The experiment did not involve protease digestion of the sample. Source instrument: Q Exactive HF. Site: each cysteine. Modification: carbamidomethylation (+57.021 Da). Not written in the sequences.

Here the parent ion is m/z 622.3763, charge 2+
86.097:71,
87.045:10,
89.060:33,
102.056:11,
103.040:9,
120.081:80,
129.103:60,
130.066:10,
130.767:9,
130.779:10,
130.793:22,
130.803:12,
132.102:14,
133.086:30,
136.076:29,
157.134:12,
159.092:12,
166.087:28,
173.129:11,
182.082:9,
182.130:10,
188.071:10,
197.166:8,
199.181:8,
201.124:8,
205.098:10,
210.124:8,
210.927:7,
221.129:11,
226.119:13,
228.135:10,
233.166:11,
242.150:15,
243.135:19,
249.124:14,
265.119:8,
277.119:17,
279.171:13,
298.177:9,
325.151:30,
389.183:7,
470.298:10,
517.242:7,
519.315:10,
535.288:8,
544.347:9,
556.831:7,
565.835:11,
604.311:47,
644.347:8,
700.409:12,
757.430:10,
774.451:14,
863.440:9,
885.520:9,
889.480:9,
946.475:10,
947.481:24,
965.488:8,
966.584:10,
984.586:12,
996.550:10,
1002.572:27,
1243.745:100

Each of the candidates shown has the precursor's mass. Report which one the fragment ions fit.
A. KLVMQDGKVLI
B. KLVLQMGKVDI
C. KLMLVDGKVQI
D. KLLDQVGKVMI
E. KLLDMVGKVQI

KLLDMVGKVQI, candidate E. The b and y ion matches total 3 for A, 3 for B, 8 for C, 6 for D and 11 for E.

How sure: almost certain, 99%
Fragment ions: 1243.745 prec, 86.097 imm L/I, 1002.572 y9, 243.135 y2-NH3, 242.150 y2-H2O, 774.451 y7, 132.102 y1, 984.586 b9, 700.409 b6, 470.298 b4, 757.430 b7, 966.584 b9-H2O, 544.347 y5, 889.480 y8, 885.520 b8, 556.831 b10 2+